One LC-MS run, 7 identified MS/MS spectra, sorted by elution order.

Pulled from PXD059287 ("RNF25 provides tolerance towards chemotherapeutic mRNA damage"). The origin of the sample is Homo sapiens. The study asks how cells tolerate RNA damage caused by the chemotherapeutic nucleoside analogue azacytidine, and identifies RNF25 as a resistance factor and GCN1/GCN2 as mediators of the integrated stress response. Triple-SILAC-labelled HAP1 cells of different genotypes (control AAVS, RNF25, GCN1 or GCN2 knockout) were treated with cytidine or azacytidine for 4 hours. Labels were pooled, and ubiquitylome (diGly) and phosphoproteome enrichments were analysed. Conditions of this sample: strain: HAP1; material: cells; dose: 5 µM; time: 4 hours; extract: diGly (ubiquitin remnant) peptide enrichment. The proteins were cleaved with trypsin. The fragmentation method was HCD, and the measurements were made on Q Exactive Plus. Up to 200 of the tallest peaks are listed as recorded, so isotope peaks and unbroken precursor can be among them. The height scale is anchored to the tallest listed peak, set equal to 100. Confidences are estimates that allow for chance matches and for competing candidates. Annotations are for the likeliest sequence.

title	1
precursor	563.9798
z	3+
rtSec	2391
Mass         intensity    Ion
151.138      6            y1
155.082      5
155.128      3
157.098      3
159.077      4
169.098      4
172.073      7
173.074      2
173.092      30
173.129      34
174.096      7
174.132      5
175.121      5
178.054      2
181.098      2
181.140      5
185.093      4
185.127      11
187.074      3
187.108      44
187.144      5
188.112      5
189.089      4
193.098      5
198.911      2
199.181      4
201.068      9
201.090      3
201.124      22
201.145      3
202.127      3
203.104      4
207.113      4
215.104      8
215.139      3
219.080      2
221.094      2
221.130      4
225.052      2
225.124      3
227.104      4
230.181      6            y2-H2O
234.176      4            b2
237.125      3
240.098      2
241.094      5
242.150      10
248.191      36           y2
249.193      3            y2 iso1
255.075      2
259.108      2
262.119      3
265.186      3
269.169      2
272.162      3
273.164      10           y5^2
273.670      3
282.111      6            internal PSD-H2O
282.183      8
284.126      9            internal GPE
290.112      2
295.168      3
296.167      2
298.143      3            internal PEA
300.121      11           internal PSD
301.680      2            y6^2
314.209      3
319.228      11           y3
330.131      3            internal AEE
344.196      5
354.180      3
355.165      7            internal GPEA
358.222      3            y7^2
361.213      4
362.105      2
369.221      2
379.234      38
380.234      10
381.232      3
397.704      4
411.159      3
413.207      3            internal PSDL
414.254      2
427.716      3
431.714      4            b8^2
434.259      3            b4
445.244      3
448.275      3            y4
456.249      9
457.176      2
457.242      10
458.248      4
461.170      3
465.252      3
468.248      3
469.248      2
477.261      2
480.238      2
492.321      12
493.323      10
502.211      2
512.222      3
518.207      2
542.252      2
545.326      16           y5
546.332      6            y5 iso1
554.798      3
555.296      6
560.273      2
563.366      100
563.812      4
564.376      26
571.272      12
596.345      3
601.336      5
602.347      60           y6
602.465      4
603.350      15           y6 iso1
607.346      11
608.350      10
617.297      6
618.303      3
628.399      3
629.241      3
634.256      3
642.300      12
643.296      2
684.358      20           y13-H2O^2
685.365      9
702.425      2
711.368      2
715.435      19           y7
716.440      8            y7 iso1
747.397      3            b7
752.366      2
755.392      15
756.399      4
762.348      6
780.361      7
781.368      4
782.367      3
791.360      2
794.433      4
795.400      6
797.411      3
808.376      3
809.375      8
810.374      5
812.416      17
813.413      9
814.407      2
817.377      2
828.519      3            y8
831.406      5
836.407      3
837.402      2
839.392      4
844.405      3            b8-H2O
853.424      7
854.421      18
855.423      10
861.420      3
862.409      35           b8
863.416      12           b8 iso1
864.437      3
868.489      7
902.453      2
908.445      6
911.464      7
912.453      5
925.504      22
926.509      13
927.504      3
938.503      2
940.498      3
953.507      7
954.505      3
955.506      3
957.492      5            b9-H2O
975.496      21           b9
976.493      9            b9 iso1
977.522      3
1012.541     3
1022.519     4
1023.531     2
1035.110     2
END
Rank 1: TK[+4.0251]AEEPSDLIGPEAPK[+4.0251] (99%)
Mods: a SILAC label on K2 and a SILAC label on K16
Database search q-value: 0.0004
Neutral mass: 1688.918 Da

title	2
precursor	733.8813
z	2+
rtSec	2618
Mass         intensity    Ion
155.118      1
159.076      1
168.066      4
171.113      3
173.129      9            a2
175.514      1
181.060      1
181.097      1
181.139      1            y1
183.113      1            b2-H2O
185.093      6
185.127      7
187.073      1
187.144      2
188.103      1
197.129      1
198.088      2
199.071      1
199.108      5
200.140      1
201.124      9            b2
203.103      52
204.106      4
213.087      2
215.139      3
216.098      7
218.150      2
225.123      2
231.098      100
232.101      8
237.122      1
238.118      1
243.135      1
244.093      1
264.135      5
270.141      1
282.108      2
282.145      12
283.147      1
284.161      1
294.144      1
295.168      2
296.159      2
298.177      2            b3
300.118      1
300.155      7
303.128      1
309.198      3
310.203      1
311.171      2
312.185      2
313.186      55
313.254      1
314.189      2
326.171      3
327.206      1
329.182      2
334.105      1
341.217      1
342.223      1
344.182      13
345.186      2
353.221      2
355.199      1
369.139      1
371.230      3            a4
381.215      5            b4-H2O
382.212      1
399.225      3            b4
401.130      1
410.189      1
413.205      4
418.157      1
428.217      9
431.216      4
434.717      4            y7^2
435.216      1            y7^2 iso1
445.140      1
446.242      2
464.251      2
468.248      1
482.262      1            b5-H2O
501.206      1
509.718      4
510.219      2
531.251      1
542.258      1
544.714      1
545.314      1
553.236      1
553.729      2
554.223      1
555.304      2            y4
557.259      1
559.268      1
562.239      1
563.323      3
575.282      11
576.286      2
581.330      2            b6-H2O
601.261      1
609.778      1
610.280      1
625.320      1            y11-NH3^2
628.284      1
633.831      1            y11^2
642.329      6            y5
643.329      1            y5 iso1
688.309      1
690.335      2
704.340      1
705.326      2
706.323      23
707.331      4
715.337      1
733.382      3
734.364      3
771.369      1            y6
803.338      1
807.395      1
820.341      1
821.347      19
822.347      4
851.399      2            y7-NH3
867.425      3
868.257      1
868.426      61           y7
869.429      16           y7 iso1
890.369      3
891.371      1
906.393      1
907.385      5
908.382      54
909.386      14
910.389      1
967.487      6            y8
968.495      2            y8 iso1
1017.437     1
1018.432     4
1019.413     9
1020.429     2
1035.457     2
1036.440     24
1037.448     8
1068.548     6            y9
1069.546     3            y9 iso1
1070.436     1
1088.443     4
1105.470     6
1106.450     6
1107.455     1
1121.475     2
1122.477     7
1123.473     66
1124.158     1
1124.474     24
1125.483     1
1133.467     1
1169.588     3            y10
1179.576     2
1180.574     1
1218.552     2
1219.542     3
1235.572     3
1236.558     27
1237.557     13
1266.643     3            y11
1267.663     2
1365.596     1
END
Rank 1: SLPTTVPESPNYR[+6.0201] (99%)
Mods: a heavy SILAC label on R13
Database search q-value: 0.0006
Neutral mass: 1465.748 Da

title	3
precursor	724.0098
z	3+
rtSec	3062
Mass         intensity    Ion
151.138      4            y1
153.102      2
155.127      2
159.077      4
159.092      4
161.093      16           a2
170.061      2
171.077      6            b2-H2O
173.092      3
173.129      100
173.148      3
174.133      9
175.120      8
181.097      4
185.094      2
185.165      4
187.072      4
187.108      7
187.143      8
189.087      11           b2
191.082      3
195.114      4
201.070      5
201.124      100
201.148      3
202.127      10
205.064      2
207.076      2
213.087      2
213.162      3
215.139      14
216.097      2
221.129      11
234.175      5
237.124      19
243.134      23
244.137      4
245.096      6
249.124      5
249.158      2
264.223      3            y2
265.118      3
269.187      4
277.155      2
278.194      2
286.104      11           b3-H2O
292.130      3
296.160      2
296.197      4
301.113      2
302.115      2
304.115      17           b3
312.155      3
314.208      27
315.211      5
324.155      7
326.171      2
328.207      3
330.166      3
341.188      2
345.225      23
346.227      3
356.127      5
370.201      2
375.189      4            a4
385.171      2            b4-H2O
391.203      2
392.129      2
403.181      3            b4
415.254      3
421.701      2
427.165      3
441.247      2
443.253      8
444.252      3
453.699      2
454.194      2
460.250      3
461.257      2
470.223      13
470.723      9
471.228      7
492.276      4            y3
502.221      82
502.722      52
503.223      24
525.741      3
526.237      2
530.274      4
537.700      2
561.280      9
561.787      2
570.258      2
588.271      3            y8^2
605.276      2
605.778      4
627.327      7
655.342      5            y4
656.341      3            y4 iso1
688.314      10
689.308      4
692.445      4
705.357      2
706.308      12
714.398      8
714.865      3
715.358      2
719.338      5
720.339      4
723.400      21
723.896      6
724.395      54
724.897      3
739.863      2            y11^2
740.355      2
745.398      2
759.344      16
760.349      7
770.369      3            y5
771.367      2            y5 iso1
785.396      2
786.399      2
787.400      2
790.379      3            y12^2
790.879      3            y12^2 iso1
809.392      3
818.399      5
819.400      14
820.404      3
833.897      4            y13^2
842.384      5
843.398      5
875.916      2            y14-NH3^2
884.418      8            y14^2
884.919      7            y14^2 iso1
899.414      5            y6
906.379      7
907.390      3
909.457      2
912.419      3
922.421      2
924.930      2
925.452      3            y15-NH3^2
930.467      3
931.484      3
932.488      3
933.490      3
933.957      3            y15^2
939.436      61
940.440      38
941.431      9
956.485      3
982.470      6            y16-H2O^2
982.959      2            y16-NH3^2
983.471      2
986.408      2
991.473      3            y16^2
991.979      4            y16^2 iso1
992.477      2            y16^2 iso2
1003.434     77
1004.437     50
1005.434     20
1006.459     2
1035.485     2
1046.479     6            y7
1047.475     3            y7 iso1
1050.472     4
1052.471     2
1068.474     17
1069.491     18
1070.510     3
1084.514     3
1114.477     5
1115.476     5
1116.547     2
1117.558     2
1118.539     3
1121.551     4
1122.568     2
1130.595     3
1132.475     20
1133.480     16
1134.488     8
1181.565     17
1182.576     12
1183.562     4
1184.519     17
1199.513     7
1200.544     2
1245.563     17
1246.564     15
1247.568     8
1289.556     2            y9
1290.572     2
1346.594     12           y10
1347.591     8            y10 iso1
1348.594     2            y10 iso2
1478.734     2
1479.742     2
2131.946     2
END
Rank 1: TSDVTSTK[+4.0251]GNEFEDYC[+125.0477]LK[+4.0251] (90%)
Neutral mass: 2169.008 Da

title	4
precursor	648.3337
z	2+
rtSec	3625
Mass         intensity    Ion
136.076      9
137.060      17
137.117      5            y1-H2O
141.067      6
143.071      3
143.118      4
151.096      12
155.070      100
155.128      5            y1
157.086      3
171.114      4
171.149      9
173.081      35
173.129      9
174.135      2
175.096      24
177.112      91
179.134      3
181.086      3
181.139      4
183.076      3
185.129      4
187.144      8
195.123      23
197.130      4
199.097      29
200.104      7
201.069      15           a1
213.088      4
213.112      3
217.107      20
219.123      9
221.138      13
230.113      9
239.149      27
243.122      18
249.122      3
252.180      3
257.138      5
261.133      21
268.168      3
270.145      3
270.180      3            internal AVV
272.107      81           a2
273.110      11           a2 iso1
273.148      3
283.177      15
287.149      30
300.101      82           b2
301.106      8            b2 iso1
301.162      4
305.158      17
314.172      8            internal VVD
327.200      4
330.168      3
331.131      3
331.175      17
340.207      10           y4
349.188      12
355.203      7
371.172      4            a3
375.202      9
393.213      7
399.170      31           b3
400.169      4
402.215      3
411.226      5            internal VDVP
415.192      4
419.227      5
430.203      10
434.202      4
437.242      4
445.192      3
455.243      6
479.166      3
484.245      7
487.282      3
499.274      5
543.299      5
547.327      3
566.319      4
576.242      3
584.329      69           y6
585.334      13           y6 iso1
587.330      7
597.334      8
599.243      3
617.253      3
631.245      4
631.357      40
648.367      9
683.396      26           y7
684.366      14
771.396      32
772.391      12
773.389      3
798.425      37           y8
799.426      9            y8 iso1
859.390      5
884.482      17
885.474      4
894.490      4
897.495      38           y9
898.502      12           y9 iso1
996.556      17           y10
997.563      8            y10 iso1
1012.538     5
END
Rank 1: C[+125.0477]AVVDVPFGGAK[+8.0142] (90%)
Neutral mass: 1294.653 Da

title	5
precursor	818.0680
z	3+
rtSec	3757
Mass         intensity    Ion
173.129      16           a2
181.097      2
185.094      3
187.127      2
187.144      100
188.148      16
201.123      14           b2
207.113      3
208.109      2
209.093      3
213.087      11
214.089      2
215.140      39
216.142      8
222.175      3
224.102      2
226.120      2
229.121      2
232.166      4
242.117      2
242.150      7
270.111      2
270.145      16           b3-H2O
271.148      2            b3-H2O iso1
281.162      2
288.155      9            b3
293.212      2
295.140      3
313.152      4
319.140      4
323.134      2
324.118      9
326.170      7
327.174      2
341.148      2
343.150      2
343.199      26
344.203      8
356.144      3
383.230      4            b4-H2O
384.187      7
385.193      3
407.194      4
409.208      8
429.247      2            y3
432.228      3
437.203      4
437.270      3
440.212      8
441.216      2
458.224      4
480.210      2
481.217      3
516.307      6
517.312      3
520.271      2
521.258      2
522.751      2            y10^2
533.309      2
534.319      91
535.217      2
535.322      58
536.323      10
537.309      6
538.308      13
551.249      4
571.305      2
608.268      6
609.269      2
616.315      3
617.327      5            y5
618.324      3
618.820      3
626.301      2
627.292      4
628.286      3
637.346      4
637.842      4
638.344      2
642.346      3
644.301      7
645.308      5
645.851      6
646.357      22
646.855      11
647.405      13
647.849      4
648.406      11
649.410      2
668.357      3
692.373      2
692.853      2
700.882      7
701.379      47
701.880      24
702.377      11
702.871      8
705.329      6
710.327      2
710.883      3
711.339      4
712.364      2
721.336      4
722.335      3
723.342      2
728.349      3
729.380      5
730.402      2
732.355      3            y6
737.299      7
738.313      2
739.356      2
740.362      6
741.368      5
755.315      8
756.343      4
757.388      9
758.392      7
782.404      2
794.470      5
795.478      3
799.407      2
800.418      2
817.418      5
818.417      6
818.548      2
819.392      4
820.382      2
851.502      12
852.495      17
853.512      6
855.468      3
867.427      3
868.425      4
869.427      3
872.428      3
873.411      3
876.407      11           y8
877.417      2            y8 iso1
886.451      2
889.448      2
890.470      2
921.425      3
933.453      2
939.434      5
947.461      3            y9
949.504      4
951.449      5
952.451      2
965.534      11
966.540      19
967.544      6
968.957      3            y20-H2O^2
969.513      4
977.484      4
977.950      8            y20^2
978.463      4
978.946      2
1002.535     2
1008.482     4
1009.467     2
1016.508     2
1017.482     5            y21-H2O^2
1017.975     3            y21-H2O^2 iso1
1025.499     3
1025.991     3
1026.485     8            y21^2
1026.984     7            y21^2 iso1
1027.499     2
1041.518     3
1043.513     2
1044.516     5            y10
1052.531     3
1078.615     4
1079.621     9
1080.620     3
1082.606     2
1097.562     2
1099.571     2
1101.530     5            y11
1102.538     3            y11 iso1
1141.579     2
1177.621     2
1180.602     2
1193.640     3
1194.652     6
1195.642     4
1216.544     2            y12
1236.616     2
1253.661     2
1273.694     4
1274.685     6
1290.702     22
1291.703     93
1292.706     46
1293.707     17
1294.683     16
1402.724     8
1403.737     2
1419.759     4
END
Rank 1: TVSLPPPDLGTGTDGPAGSDTSPFR[+10.0083] (90%)
Mods: a heavy SILAC label on R25
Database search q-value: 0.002
Neutral mass: 2451.182 Da

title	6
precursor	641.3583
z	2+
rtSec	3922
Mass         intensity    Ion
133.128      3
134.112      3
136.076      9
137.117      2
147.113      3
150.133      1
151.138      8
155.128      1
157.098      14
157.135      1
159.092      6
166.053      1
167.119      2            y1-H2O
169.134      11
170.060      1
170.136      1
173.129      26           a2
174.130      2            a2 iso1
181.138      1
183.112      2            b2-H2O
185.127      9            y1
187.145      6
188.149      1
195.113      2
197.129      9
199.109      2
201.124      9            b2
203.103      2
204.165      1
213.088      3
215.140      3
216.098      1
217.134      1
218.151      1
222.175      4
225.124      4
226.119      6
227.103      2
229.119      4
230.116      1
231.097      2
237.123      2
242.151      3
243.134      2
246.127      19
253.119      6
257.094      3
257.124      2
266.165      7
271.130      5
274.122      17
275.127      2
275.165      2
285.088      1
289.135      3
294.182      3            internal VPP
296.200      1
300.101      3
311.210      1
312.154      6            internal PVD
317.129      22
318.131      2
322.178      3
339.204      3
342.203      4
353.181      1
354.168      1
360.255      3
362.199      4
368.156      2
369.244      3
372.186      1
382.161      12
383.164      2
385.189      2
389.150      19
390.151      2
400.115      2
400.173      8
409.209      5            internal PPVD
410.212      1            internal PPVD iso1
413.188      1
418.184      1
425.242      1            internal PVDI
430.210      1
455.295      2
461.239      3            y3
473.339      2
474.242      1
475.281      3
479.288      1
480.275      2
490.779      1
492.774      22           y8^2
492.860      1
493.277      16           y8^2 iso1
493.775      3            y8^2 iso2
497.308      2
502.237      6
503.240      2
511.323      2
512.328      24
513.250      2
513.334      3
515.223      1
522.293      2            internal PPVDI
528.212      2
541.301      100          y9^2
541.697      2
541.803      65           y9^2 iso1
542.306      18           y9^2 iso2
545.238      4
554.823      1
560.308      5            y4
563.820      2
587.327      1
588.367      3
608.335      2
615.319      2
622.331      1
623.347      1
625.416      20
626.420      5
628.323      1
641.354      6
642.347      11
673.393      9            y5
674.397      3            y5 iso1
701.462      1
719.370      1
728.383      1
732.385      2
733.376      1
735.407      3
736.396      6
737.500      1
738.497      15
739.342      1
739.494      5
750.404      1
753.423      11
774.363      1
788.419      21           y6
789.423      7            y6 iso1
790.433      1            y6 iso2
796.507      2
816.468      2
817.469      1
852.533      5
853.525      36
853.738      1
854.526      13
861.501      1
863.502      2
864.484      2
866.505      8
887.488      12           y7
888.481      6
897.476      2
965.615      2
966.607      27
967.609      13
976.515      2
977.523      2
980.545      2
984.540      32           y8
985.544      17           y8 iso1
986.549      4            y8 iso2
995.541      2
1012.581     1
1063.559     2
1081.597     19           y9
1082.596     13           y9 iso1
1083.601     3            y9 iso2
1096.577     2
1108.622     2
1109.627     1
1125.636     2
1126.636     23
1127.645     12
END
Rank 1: TVPPVDIVFER[+10.0083] (99%)
Mods: a heavy SILAC label on R11
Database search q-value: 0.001
Neutral mass: 1280.702 Da

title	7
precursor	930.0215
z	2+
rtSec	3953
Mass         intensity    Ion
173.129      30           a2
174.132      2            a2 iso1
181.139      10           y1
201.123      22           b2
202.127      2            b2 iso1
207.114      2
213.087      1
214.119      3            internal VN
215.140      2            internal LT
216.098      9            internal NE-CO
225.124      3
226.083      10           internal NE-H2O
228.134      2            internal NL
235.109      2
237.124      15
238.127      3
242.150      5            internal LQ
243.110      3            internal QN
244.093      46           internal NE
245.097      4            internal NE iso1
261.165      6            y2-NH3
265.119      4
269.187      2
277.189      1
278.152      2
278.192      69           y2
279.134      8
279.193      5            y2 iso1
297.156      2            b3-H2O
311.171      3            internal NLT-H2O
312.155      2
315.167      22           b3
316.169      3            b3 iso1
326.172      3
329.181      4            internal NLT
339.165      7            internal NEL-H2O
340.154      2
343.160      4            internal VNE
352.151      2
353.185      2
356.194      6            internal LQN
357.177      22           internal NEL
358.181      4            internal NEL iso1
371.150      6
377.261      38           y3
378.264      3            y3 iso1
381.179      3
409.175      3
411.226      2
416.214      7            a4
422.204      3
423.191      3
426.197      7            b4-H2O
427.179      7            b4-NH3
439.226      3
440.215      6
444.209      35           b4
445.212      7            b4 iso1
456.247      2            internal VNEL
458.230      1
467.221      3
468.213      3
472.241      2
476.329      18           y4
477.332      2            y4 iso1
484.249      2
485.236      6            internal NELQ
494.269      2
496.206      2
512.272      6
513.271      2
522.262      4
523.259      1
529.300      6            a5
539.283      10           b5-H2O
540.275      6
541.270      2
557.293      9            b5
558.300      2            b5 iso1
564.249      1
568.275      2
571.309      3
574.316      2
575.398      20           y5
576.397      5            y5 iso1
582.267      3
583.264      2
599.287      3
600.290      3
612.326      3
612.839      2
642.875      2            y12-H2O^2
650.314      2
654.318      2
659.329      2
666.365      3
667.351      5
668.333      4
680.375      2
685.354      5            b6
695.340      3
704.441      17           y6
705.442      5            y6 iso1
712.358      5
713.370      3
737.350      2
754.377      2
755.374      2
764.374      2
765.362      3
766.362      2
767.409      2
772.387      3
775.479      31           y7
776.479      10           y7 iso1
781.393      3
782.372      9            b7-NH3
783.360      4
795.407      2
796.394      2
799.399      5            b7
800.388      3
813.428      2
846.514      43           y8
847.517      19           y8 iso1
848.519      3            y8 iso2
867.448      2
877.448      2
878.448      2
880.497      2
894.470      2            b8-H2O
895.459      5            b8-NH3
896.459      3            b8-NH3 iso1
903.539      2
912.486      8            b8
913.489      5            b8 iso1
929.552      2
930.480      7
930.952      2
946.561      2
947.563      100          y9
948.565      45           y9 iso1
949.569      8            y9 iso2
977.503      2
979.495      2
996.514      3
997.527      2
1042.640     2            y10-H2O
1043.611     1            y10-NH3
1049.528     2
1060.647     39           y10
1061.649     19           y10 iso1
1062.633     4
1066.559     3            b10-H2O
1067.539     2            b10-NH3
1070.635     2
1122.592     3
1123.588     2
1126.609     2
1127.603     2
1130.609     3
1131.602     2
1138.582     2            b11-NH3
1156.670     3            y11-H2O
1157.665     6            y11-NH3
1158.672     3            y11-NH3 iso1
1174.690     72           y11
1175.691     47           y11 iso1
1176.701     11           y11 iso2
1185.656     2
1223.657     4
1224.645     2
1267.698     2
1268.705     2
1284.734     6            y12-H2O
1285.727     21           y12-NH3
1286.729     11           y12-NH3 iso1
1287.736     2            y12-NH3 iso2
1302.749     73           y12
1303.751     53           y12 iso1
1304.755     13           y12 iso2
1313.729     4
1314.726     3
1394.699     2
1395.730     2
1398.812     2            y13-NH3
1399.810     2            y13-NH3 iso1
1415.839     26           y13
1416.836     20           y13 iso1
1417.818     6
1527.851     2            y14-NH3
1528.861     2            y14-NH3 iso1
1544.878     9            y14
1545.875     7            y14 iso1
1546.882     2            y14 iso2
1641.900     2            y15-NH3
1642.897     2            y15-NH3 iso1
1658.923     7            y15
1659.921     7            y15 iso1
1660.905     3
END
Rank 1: TVNELQNLTAAEVVVPR[+6.0201] (99%)
Mods: a heavy SILAC label on R17
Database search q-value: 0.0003
Neutral mass: 1858.028 Da